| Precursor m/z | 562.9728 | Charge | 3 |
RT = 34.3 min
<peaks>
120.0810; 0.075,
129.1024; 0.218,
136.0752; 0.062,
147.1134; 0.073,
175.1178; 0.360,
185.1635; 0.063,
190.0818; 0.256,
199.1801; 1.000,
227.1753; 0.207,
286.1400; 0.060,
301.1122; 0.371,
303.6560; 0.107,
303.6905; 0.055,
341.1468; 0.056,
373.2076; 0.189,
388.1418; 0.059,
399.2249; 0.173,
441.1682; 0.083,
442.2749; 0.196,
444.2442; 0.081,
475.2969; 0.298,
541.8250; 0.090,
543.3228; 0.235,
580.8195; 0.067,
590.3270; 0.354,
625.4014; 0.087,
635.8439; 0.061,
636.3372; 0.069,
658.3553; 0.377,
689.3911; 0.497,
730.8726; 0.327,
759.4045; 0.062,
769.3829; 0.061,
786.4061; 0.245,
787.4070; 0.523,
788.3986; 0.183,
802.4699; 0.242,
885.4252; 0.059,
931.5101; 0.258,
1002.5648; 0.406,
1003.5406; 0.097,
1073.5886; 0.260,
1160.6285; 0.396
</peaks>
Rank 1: LID[Carbamidomethyl]QSAAEIVDTAKR - 90%
Molecular formula: C71H123N21O26
Theoretical neutral mass: 1685.8948 Da
Precursor mass error: +1.0 ppm
Matched intensity: 67%
Peak labels:
m/z 175.12: y1
m/z 475.30: y4
m/z 590.33: y5
m/z 689.39: y6
m/z 802.47: y7
m/z 931.51: y8
m/z 1002.56: y9
m/z 1073.59: y10
m/z 1160.63: y11
m/z 580.82: y11^2
m/z 730.87: y13^2
m/z 787.41: y14^2
m/z 227.18: b2
m/z 399.22: b3
m/z 885.43: b8
m/z 635.84: y12-H2O^2
m/z 636.34: y12-NH3^2
m/z 199.18: a2
m/z 286.14: int. ID[Carbamidomethyl]
m/z 301.11: int. D[Carbamidomethyl]Q
m/z 388.14: int. D[Carbamidomethyl]QS

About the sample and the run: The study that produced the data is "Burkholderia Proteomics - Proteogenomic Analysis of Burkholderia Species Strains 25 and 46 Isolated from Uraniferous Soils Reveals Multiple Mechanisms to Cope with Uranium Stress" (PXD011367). Organism: Burkholderia sp. H5.7(2011). The peptides come from proteins digested with trypsin. MS/MS acquired on Q Exactive.